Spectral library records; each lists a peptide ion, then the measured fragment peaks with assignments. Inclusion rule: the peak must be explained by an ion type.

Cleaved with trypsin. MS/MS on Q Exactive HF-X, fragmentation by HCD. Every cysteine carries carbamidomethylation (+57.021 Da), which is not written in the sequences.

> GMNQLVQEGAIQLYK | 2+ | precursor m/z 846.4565
101.0727 23 Q immonium
129.1042 17 y1-H2O
130.0882 13 y1-NH3
136.0775 8 Y immonium
147.1149 34 y1
161.0764 16 a2
185.1312 7 internal AI
187.0737 18 internal EG
189.0716 19 b2
242.1525 12 internal QL
243.1121 56 internal NQ
303.1160 24 b3
310.1805 32 y2
315.1346 15 internal QEG
356.1982 22 internal NQL
414.1499 14 b4-NH3
423.2657 25 y3
431.1766 29 b4
527.2344 20 b5-NH3
534.3036 12 y4-NH3
544.2620 29 b5
551.3269 37 y4
626.3053 15 b6-NH3
643.3306 15 b6
664.4108 18 y5
792.4713 55 y7
921.5154 43 y8
1031.5691 11 y9-H2O
1032.5511 51 y9-NH3
1049.5768 75 y9
1148.6454 100 y10
1261.7312 32 y11
Match confidence: 0.99

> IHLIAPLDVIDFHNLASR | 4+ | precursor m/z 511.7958
110.0729 15 H immonium
120.0826 6 F immonium
157.1353 3 internal IA-CO
175.1217 5 y1
183.1516 9 internal PL-CO
185.1310 2 internal IA
187.1102 22 internal DV-CO
201.1249 2 internal LD-CO
211.1461 3 internal PL
215.1055 15 internal DV
223.1581 3 a2
229.1209 6 internal LD
251.1535 27 b2
262.1538 4 y2
285.1394 5 internal FH
323.2125 14 b6++
326.1751 21 internal PLD
328.1907 7 internal LDV
333.1916 10 y3
349.1953 24 y6++
364.2386 30 b3
397.2140 2 internal APLD
400.1650 3 internal DFH
422.7300 30 y7++
435.2768 15 internal HLIA
443.2169 4 internal DVID
446.2767 12 y4
449.3282 4 a4
471.7296 3 y8-NH3++
477.3246 17 b4
480.2444 35 y8++
499.6070 5 y13+++
520.3672 9 a5
527.7786 3 y9-H2O++
536.7872 48 y9++
548.3627 100 b5
560.3222 33 y5
586.3225 14 y10++
634.8307 3 y11-H2O++
635.3305 5 y11-H2O++ M+1
643.8362 34 y11++
645.4161 4 b6
697.3809 22 y6
700.3758 6 y12++
758.5002 2 b7
844.4534 14 y7
873.5280 11 b8
942.4494 2 y8-NH3
959.4832 24 y8
1072.5702 6 y9
Match confidence: 0.99

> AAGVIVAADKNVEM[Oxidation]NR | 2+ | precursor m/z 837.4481
175.1227 8 y1
200.1060 16 b3
228.1392 5 internal AGV
271.1803 34 a4
299.1752 68 b4
341.2247 8 internal AGVI
384.2674 18 a5
412.2609 39 b5
436.2058 4 y3
511.3311 17 b6
582.2807 13 y10++
582.3758 8 b7
631.8200 18 y11++
664.3228 4 y5
688.3612 29 y12++
766.4164 10 y14++
778.3669 12 y6
805.4474 100 prec-CH4SO++
828.4504 8 prec-H2O++
828.9350 13 prec-NH3++
906.4567 17 y7
1021.4858 16 y8
1092.5245 29 y9
1099.5575 17 y10-CH4SO
1163.5648 46 y10
1198.6349 14 y11-CH4SO
1262.6370 36 y11
1375.7091 16 y12
Match confidence: 0.99

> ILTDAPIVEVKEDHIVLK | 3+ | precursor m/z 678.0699
129.1041 15 y1-H2O
130.0884 5 y1-NH3
147.1149 14 y1
183.1516 7 internal PI-CO
199.1831 100 a2
211.1467 7 internal PI
215.1420 5 internal LT
217.0847 9 internal TD
227.1784 40 b2
260.2003 16 y2
288.1227 8 internal TDA
310.2174 5 b3-H2O
359.2697 11 y3
385.1751 6 internal TDAP
439.2616 4 internal PIVE
609.4200 8 y5
672.0684 4 prec-H2O+++
759.9578 36 y13++
795.4782 21 y14++
852.9911 10 y15++
853.4917 19 y7
903.5158 55 y16++
960.0603 10 y17++
981.5873 10 y8
1080.6538 7 y9
1209.6978 11 y10
1308.7720 6 y11
Match confidence: 0.99

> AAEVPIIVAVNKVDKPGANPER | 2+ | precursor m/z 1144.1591
143.0837 16 b2
175.1210 12 y1
211.1474 5 internal PI
272.1276 48 b3
324.2328 12 internal PII
343.2040 9 a4
371.1978 20 b4
401.2229 8 y3
423.3020 8 internal VPII
439.2621 4 internal EVPI
468.2526 6 b5
494.3420 6 internal PIIVA
515.2643 5 y4
581.3414 7 b6
694.4203 18 b7
740.3771 35 y7
747.9128 6 y14++
765.4745 5 b15-H2O++
793.4924 13 b8
797.4543 6 y15++
854.0000 6 y16++
864.5320 13 b9
868.4749 65 y8
950.5500 8 y18-NH3++
959.0628 100 y18++
963.6129 4 b10
983.5088 15 y9
1008.5923 19 y19++
1073.1249 5 y20++
1082.5775 14 y10
1135.6559 23 prec-NH3++
1210.6747 8 y11
1304.8119 6 b13
1324.7185 20 y12
1419.8319 31 b14
1423.7906 12 y13
1494.8141 25 y14
1547.9418 10 b15
1593.8971 18 y15
1706.9574 6 y16
1820.0825 3 y17
1917.1354 19 y18
Match confidence: 0.99

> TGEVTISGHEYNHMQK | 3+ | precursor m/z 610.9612
102.0568 29 E immonium
110.0729 23 H immonium
129.1043 64 y1-H2O
131.0833 41 a2
136.0776 17 Y immonium
147.1145 22 y1
159.0787 98 b2
173.1307 12 internal VT-CO
183.1149 12 internal VT-H2O
187.0738 22 internal GE
187.1468 29 internal TI-CO
201.1255 24 internal VT
211.1103 8 internal EV-H2O
215.1407 11 internal TI
229.1205 9 internal EV
257.1637 18 y2-H2O
258.1479 19 y2-NH3
270.1119 15 b3-H2O
275.1758 16 y2
286.1434 12 internal GEV
288.1232 100 b3
359.1976 11 a4
369.1812 8 b4-H2O
387.1913 11 b4
406.2187 13 y3
470.2255 8 b5-H2O
572.2545 12 y9++
601.3100 9 b6
607.2659 9 y10-NH3++
615.7789 55 y10++
663.3140 8 y11-H2O++
672.3186 47 y11++
713.8347 9 y12-H2O++
714.3347 22 y12-NH3++
722.8474 86 y12++
763.8654 17 y13-NH3++
772.3806 65 y13++
820.3837 12 y6
827.8971 12 y14-H2O++
828.3843 10 y14-NH3++
836.8941 21 y14++
865.4061 40 y15++
949.4274 14 y7
1230.5347 24 y10
Match confidence: 0.99